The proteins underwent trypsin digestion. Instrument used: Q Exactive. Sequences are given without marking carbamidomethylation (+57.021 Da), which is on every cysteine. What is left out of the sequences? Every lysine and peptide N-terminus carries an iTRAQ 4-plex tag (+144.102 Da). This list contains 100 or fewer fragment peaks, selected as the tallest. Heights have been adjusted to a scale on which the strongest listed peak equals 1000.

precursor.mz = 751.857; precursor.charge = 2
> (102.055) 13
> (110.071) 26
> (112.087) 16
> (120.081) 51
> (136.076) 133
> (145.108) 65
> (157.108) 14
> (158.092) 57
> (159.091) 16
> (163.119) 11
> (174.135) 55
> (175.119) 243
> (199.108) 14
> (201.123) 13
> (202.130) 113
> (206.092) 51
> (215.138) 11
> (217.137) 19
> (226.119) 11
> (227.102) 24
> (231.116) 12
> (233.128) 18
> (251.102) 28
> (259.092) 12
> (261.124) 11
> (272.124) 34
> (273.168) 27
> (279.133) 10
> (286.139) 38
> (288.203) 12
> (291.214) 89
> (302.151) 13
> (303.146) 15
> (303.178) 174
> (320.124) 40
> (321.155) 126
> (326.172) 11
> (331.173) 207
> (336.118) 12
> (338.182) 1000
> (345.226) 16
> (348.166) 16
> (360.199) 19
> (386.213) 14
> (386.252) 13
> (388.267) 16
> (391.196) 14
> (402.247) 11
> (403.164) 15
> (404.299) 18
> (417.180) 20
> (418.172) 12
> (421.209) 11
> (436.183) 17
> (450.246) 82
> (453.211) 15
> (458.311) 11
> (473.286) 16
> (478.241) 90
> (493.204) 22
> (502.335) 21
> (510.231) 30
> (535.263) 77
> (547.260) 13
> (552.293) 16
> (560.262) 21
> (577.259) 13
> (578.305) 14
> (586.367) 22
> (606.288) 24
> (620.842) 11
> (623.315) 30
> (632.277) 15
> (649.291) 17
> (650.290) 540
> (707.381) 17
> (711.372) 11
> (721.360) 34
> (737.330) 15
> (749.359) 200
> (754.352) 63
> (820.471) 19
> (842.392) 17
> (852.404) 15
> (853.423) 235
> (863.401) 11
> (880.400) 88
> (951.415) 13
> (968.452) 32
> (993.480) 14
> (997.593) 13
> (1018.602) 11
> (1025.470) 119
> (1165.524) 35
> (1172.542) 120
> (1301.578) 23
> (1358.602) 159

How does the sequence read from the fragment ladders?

The precursor's neutral mass is 1501.699 Da, given m/z 751.857 and charge 2+.

From a start of water plus a proton (19.018), the y ions read from the C-terminal end:
y1 175.119: +156.101 = R
y2 338.182: +163.063 = Y
y3 453.211: +115.029 = D
y4 510.231: +57.020 = G
y5 623.315: +113.084 = L/I
y6 754.352: +131.037 = M
y7 853.423: +99.071 = V
y8 968.452: +115.029 = D
y9 1025.470: +57.018 = G
y10 1172.542: +147.072 = F
y11 1301.578: +129.036 = E
End of the y ladder to MH+: 201.13 = G with the terminal +144.10

We read the b series from the N-terminus, starting from a proton (1.007):
b1 202.130: +201.123 = G with the terminal +144.10
b2 331.173: +129.043 = E
b3 478.241: +147.068 = F
b4 535.263: +57.022 = G
b5 650.290: +115.027 = D
b6 749.359: +99.069 = V
b7 880.400: +131.041 = M
b8 993.480: +113.080 = L/I
b10 1165.524: +172.044 = a gap, perhaps D + G
The whole peptide (MH+ - H2O) lies 319.17 above the last b ion, matching a gap, perhaps R + Y

Matched peptide: GEFGDVMLGDYR. Calculated mass: 1501.699 Da. Caveat: nothing in these steps tells L from I.

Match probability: 0.99
Matched peaks: 338.182: y2, 650.290: b5, 175.119: y1, 853.423: y7, 331.173: b2, 749.359: b6, 303.178: a2, 136.076: imm. Y, 321.155: y2-NH3, 1172.542: y10, 1025.470: y9, 202.130: b1, 478.241: b3, 880.400: b7, 450.246: a3, 535.263: b4, 145.108: tag ion, 754.352: y6, 158.092: y1-NH3, 174.135: a1, 120.081: imm. F, 320.124: internal FGD, 286.139: internal LGD, 1165.524: b10, 272.124: internal GDV, 721.360: a6, 968.452: y8, 623.315: y5, 510.231: y4, 606.288: y5-NH3, 1301.578: y11, 493.204: y4-NH3, 417.180: internal MLGD, 436.183: y3-NH3, 112.087: imm. R-NH3, 852.404: a7, 737.330: y6-NH3, 403.164: internal GDVM, 632.277: b5-H2O, 453.211: y3, 993.480: b8, 157.108: y1-H2O, 302.151: internal MLG, 951.415: y8-NH3, 102.055: imm. E, 231.116: internal VM, 336.118: internal GDY